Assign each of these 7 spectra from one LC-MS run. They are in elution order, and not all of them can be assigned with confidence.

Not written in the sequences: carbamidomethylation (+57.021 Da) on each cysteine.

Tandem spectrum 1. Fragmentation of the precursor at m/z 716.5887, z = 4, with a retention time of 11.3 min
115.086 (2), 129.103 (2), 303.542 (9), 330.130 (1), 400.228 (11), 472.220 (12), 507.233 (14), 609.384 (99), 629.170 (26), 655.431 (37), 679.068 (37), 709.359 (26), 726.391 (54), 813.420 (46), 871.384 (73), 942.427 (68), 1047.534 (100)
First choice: AAEDRDGGVAASASNSGAAASPHSPSAAPQR, low, 60%
Peak annotations: 400.228 (y3); 726.391 (y7); 813.420 (y8); 1047.534 (y10); 871.384 (b9); 942.427 (b10); 507.233 (b11(2+)); 709.359 (y7-NH3); 115.086 (a2)

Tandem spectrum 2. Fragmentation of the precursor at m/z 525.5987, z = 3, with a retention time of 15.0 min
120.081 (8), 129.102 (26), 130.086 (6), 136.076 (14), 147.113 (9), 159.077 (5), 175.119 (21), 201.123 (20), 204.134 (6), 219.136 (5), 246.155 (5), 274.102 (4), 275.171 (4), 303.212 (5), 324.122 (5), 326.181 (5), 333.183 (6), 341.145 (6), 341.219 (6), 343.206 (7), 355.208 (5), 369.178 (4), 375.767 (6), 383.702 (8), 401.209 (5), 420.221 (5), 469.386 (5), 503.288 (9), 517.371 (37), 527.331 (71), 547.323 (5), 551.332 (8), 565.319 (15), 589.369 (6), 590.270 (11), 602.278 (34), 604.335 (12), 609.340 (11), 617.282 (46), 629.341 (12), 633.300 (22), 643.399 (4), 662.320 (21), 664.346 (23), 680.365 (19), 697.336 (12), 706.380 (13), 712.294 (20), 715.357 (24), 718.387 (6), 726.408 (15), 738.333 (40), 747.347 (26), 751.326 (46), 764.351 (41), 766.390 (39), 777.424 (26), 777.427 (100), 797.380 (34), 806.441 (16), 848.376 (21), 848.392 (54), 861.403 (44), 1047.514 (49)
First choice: GSVKDDIINYDAHK, fairly high, 90%
Peak annotations: 147.113 (y1); 355.208 (y3); 633.300 (y5); 747.347 (y6); 602.278 (b6); 715.357 (b7); 129.102 (y1-H2O); 130.086 (y1-NH3); 136.076 (imm. Y)

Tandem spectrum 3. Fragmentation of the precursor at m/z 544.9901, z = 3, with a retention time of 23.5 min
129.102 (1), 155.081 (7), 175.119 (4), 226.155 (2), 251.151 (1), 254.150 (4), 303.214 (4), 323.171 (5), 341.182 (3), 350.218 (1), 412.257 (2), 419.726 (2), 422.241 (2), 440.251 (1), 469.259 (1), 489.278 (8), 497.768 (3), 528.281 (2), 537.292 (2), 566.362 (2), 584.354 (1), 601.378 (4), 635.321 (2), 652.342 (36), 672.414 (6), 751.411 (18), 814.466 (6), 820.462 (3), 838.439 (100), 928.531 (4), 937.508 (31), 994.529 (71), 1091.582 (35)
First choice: LHVIELGGAAAGGAIKR, fairly high, 90%
Peak annotations: 175.119 (y1); 303.214 (y2); 601.378 (y6); 672.414 (y7); 928.531 (y11); 251.151 (b2); 350.218 (b3); 584.354 (y6-NH3)

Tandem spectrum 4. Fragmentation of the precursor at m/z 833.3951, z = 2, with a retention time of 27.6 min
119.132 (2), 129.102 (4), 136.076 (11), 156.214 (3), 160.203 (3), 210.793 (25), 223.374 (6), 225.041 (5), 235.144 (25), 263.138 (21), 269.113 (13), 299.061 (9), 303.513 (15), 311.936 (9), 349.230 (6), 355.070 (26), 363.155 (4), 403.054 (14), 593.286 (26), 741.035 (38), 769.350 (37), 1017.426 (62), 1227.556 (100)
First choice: VYLGSESTRSM(+15.99)GLSY, low, 60%
Peak annotations: 269.113 (y2); 263.138 (b2); 1227.556 (b11); 235.144 (a2); 136.076 (imm. Y)

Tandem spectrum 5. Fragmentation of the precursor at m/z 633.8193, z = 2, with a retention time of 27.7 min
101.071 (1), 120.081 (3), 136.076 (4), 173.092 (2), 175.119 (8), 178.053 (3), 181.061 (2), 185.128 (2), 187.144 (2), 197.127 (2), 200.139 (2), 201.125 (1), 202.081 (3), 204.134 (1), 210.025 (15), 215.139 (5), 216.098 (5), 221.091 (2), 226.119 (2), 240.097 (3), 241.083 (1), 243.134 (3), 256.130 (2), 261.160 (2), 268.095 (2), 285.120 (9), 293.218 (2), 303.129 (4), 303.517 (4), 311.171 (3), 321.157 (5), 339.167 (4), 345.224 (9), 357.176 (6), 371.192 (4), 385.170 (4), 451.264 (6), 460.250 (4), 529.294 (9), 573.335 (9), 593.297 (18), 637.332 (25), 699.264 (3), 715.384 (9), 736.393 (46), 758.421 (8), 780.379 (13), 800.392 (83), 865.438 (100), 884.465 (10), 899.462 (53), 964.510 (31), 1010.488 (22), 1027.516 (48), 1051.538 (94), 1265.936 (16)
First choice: TNSVEYLDAVR, high, 99%
Peak annotations: 175.119 (y1); 345.224 (y3); 460.250 (y4); 573.335 (y5); 736.393 (y6); 865.438 (y7); 964.510 (y8); 1051.538 (y9); 216.098 (b2); 303.129 (b3); 285.120 (b3-H2O); 385.170 (b4-NH3); 202.081 (int NS); 136.076 (imm. Y)

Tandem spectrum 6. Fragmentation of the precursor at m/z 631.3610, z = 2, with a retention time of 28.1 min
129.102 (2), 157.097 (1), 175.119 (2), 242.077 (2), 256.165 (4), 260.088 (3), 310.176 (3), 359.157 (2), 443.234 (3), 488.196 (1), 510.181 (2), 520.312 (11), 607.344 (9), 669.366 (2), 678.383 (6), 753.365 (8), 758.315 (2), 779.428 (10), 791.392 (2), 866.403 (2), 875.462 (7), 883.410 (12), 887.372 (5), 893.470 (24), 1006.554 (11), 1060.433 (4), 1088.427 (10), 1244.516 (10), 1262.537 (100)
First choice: GVVLNTASPIYK, high, 99%
Peak annotations: 310.176 (y2); 520.312 (y4); 607.344 (y5); 678.383 (y6); 779.428 (y7); 893.470 (y8); 1006.554 (y9); 157.097 (b2); 256.165 (b3); 875.462 (y8-H2O); 129.102 (a2)

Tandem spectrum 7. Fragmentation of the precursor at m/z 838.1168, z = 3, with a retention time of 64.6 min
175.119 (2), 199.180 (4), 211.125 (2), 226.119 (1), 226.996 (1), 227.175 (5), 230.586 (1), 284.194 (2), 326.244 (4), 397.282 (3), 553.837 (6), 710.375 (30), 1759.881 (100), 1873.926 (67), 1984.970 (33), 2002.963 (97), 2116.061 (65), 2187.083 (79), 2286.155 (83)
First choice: IIVAIENPQDICVLSARPYGQR, fairly high, 90%
Peak annotations: 175.119 (y1); 710.375 (y12(2+)); 1759.881 (y15); 1873.926 (y16); 2002.963 (y17); 2116.061 (y18); 2187.083 (y19); 2286.155 (y20); 227.175 (b2); 326.244 (b3); 397.282 (b4); 1984.970 (y17-H2O); 199.180 (a2); 226.119 (int PQ); 284.194 (int IVA)

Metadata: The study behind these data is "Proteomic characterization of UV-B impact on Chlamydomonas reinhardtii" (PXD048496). The biological source of the sample is Chlamydomonas reinhardtii. Recorded for this sample: material: cells, membrane-enriched pellet; treatment: control (UV-B blocked); time: 16 h; medium: High Salt Medium. The protease here was trypsin. Tandem mass spectra were obtained on Q Exactive HF.